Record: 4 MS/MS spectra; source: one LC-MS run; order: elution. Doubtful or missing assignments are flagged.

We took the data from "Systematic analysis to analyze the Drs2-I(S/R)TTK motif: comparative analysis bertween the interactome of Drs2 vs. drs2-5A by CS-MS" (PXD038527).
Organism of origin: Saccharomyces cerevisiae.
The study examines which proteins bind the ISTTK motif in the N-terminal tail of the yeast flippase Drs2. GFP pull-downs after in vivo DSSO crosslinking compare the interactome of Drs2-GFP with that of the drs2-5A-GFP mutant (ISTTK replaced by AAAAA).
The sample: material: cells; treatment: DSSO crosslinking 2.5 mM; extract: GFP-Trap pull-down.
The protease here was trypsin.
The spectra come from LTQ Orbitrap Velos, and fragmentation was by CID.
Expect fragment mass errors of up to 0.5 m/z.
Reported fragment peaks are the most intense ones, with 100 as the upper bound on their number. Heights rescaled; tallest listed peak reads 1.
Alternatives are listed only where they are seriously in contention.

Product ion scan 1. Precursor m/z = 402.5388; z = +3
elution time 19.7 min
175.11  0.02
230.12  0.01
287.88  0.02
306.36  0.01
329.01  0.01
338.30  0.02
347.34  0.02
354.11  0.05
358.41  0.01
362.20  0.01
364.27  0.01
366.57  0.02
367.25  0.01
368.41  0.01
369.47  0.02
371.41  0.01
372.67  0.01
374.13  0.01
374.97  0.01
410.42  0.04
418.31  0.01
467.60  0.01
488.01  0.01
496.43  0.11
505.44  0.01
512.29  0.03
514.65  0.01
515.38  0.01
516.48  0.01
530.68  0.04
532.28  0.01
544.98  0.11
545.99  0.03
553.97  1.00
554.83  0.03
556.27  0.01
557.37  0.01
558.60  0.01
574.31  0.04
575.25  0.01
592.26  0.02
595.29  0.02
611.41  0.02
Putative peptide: VN[+0.9840]GDAHVISHR
Certainty: 95%
Precursor mass error: -0.3 ppm
Taxon: Saccharomyces cerevisiae
Fragment matches: 175.11 [y1] | 410.42 [y7^2] | 496.43 [y9^2] | 512.29 [y4] | 544.98 [y10-18^2] | 553.97 [y10^2] | 595.29 [b6]

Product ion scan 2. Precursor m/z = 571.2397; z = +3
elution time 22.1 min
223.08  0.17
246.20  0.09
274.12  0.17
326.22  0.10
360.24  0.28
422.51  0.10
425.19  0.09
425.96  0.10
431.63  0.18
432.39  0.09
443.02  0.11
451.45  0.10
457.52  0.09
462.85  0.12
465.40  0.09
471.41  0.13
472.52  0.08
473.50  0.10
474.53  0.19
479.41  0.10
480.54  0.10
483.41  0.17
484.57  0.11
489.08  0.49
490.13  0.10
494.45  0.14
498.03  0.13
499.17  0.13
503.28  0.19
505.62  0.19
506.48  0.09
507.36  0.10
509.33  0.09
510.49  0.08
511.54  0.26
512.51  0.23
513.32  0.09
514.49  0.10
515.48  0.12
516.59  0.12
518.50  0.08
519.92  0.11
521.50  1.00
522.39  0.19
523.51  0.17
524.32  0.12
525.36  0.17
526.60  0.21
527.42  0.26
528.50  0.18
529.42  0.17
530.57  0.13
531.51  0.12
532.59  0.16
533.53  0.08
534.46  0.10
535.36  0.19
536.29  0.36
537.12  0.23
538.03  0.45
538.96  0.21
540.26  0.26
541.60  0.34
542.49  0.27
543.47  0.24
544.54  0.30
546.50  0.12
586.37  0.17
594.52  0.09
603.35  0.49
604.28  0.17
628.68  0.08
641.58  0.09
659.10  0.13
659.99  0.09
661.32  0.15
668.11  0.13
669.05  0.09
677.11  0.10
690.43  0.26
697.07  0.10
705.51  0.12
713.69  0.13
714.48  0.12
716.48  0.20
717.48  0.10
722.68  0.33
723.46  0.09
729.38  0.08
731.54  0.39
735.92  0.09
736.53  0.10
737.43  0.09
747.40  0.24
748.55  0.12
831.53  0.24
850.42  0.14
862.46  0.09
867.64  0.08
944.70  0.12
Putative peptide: SYSHFNNN[+0.9840]GSNENAR
Certainty: 95%
Precursor mass error: -0.6 ppm
Taxon: Saccharomyces cerevisiae
Fragment matches: 246.20 [y2] | 360.24 [y3] | 425.96 [b7^2] | 483.41 [b8^2] | 489.08 [y9^2] | 603.35 [y5] | 690.43 [y6] | 731.54 [y13^2] | 747.40 [y7] | 748.55 [y7 M+1] | 850.42 [b7] | 862.46 [y8]

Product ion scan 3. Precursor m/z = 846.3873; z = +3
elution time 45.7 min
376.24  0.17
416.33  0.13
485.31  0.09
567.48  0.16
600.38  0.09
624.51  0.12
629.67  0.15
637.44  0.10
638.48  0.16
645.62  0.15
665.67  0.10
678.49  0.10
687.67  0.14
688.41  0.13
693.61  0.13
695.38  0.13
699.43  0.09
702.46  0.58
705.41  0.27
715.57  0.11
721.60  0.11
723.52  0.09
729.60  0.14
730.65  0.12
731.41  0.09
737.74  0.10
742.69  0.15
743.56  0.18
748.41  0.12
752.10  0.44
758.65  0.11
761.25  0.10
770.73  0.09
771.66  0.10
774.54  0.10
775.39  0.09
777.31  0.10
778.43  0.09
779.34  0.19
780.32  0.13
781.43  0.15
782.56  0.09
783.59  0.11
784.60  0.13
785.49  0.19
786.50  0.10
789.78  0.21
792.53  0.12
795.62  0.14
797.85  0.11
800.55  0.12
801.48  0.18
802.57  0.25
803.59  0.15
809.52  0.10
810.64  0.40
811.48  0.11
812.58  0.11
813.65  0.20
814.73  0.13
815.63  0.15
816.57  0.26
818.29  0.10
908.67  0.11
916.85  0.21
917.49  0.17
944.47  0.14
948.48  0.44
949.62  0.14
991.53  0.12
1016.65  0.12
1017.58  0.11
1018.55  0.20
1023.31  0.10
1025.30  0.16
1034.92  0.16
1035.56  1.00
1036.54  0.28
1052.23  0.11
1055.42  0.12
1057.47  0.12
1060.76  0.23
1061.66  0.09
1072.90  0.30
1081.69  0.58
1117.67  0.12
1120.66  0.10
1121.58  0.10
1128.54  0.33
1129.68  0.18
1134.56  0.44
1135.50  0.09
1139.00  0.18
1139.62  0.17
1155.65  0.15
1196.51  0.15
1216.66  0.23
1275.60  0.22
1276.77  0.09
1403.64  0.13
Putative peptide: LNADVEHDYAFQVSNEDTIN[+0.9840]NK
Certainty: 70%
Could also be: LNADVEHDYAFQVSNEDTINN[+0.9840]K (20%); LNADVEHDYAFQVSN[+0.9840]EDTINNK (5%)
Taxon: Saccharomyces cerevisiae
Fragment matches (best match): 376.24 [y3] | 638.48 [b11^2] | 702.46 [b12^2] | 705.41 [y6] | 752.10 [b13^2] | 779.34 [b7] | 795.62 [b14^2] | 916.85 [b16^2] | 948.48 [y8] | 949.62 [y8 M+1] | 1035.56 [y9] | 1036.54 [y9 M+1] | 1057.47 [b9] | 1081.69 [b19^2] | 1128.54 [b10] | 1129.68 [b10 M+1] | 1134.56 [y10] | 1135.50 [y10 M+1] | 1139.00 [b20^2] | 1155.65 [y20^2] | 1275.60 [b11] | 1276.77 [b11 M+1] | 1403.64 [b12]

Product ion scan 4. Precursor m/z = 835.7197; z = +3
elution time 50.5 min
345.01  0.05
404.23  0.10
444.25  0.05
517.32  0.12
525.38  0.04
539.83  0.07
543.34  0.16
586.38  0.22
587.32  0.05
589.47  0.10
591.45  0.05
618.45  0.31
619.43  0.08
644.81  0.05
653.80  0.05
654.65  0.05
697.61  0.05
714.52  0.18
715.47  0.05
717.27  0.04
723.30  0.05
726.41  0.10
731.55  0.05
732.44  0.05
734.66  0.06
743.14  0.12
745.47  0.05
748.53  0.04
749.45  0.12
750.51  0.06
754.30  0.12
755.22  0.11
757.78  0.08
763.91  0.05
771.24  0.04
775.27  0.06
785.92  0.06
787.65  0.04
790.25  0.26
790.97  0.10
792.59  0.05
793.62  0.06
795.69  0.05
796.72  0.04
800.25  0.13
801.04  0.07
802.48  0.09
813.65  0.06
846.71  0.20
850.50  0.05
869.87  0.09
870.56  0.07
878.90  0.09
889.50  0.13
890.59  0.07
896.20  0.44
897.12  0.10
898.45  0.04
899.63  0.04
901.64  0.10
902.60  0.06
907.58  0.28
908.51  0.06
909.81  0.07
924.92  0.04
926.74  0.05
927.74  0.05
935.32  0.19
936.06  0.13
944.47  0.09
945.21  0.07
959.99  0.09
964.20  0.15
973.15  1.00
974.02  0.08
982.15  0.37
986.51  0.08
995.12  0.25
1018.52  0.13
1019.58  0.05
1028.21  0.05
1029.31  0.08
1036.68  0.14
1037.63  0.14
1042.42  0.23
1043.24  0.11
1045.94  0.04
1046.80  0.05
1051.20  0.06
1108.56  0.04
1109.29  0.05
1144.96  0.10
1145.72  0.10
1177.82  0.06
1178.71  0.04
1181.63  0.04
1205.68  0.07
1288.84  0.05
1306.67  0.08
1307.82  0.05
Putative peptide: VVSEQPN[+0.9840]SSLYTYEGTMTLNDR
Certainty: 90%
Precursor mass error: -0.2 ppm
Taxon: Saccharomyces cerevisiae
Fragment matches: 404.23 [y3] | 517.32 [y4] | 525.38 [b5-18] | 543.34 [b5] | 618.45 [y5] | 619.43 [y5 M+1] | 726.41 [b13-18^2] | 749.45 [y6] | 750.51 [y6 M+1] | 790.97 [b14-18^2] | 800.25 [b14^2] | 850.50 [y7] | 878.90 [b16^2] | 889.50 [y8-18] | 890.59 [y8-18 M+1] | 907.58 [y8] | 908.51 [y8 M+1] | 944.47 [b17^2] | 973.15 [y17-18^2] | 982.15 [y17^2] | 995.12 [b18^2] | 1018.52 [y9-18] | 1036.68 [y9] | 1108.56 [b20^2] | 1181.63 [y10-18] | 1205.68 [b11] | 1306.67 [b12] | 1307.82 [b12 M+1]